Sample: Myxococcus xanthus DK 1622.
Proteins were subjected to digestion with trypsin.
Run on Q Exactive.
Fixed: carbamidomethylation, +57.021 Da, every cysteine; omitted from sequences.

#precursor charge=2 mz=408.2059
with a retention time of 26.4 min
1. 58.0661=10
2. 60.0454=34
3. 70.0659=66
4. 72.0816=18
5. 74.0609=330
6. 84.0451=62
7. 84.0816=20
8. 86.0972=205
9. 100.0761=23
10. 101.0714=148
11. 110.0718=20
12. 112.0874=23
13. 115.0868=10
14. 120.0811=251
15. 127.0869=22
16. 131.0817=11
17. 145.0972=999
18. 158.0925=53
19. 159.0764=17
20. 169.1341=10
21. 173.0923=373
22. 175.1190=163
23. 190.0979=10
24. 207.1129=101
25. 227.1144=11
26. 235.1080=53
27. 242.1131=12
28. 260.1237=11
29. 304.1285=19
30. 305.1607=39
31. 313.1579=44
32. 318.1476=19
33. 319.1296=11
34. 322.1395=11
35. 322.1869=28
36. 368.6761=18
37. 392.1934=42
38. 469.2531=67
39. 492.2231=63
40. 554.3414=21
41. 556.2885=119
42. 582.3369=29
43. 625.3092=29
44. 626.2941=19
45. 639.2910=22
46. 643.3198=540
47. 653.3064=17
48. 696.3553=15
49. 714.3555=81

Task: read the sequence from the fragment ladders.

The neutral mass calculated from the precursor m/z 408.2059 and charge 2+ is 814.397 Da.

y series, read from the C-terminus, beginning at water plus a proton (19.018):
y1 175.1190: +156.1012 = R
y2 322.1869: +147.0679 = F
y4 556.2885: +234.1016 = tentatively A + Y, or F + S, or H + P, order unknown
y5 643.3198: +87.0313 = S
y6 714.3555: +71.0357 = A
Remaining mass between the last y ion and MH+: 101.05 = T

In the b series, reading runs from the N-terminus and begins at a proton (1.007):
b2 173.0923: +172.0850 = tentatively A + T, order unknown
b3 260.1237: +87.0314 = S

Sequence with mass gaps: TAS[234.1016]FR.

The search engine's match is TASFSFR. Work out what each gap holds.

FS weighs 234.100, for the gap of 234.1016.
Total: 814.397 Da calculated, 814.397 Da from the precursor.

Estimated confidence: 99%
Annotated peaks: imm S (60.0454); a1 (74.0609); imm R-17 (112.0874); imm F (120.0811); AS-28 internal (131.0817); a2 (145.0972); y1-17 (158.0925); AS internal (159.0764); b2 (173.0923); y1 (175.1190); SF-28 internal (207.1129); SF internal (235.1080); b3-18 (242.1131); b3 (260.1237); SFS-18 internal (304.1285); y2-17 (305.1607); y5-18(2+) (313.1579); SFS internal (322.1395); y2 (322.1869); y3-17 (392.1934); y4 (556.2885); y5-18 (625.3092); y5-17 (626.2941); y5 (643.3198); y6 (714.3555)